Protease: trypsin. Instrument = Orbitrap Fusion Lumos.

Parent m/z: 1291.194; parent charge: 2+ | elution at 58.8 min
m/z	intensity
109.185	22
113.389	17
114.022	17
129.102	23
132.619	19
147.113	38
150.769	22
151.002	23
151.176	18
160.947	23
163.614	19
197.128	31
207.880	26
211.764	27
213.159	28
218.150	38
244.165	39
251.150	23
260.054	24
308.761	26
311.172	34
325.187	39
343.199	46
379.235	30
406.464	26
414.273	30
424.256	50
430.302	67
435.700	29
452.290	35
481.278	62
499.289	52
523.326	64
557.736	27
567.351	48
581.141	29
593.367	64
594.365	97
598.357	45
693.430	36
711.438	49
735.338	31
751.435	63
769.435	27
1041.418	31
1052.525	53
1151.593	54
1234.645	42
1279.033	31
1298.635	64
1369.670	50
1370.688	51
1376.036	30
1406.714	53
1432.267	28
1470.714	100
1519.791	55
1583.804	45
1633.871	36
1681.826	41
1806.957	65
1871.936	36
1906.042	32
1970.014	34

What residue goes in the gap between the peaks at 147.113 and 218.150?
Between the peaks lies a gap of 71.037, matching alanine (A), for which the residue mass is 71.037.

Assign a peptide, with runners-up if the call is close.
* IGATVGLVSSLLTAM[Oxidation]VGDESAYLVAK | 0.99

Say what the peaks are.
y1-H2O at 129.10, y1 at 147.11, int. LV at 213.16, y2 at 218.15, b4-H2O at 325.19, b4 at 343.20, b5-H2O at 424.26, y4 at 430.30, b6-H2O at 481.28, b6 at 499.29, y5 at 593.37, b7-H2O at 594.37, b8-H2O at 693.43, b8 at 711.44, y7 at 751.44, y10 at 1052.53, y11 at 1151.59, y25^2 at 1234.65, y12 at 1298.64, y13 at 1369.67, y14-CH4SO at 1406.71, y14 at 1470.71, y15-CH4SO at 1519.79, y15 at 1583.80, y18-CH4SO at 1806.96, y19 at 1970.01

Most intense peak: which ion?
The ion observed at m/z 1470.714 is y14. It represents the last 14 residues (TAMVGDESAYLVAK), charge 1+.

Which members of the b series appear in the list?
b4, b6 and b8.